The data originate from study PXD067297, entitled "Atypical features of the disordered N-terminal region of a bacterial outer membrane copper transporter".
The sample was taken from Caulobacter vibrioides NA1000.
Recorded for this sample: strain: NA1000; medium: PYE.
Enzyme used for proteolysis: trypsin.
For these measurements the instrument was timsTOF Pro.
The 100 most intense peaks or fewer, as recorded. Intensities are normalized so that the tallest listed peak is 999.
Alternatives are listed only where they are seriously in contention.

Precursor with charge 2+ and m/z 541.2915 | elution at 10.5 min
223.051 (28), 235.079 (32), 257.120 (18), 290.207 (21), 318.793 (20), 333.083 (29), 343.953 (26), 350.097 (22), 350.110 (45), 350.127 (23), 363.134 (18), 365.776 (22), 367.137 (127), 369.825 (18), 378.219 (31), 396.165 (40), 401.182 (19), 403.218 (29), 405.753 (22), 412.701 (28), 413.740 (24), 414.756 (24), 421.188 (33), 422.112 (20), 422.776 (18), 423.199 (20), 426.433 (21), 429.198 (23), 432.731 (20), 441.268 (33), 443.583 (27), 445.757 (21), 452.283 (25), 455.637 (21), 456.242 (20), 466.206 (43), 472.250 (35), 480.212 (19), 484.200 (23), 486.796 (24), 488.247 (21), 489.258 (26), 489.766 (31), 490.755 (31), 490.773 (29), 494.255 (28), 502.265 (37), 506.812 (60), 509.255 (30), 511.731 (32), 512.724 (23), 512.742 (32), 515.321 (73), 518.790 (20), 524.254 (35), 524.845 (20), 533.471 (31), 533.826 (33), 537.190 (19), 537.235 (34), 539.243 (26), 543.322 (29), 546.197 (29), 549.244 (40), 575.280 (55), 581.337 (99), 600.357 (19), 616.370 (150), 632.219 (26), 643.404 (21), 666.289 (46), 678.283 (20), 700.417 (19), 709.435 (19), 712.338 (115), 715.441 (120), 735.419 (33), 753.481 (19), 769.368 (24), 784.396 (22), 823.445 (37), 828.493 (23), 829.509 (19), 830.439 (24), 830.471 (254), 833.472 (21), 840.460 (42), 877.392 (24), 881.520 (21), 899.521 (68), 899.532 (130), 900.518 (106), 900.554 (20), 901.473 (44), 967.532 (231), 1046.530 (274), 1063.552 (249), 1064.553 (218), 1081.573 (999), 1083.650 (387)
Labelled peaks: 616.370 -> y5; 715.441 -> y6; 830.471 -> y7; 967.532 -> y8; 367.137 -> b3; 466.206 -> b4; 537.235 -> b5; 666.289 -> b6; 235.079 -> b2-NH3; 350.110 -> b3-NH3; 1081.573 -> prec
Top hit: NHDVAELKR
Match confidence: 99%
Chemical formula: C45H76N16O15
Calculated mass: 1080.5676 Da
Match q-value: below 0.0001
Protein: Acetyl ornithine aminotransferase (CCNA_03233, A0A0H3CBV1)
Protein positions: 7-15
Taxon: Caulobacter vibrioides
Precursor neutral mass: 1080.568 Da
Stretches of unproven order: L7-R9